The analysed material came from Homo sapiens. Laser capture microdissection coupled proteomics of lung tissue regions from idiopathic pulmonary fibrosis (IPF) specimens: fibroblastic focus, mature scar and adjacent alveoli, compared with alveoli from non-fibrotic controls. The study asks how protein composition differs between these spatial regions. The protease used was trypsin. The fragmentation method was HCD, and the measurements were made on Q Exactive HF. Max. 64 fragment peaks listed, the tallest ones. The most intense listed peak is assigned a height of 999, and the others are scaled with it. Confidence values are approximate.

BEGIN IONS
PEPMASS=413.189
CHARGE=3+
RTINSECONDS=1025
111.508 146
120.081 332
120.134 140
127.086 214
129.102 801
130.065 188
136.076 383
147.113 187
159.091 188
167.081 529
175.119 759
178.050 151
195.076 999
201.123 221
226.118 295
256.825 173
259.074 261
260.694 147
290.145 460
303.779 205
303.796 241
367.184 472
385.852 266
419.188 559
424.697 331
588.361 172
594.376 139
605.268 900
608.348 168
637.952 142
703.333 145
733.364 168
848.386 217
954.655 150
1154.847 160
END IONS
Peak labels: {"y1": 175.12, "y2": 290.15, "y3": 419.19, "y4": 605.27, "y5": 733.36, "y5 2+": 367.18, "y6": 848.39, "y6 2+": 424.70, "b2-H2O": 259.07, "W immonium": 159.09}
Ranked matches:
  EM[Oxidation]IDKWEDR: very high
Modifications: oxidation on M2; Calculated monoisotopic mass: 1236.5445 Da; Cleavages seen: 6 of 8; Residues whose order the peaks leave open: E1-I3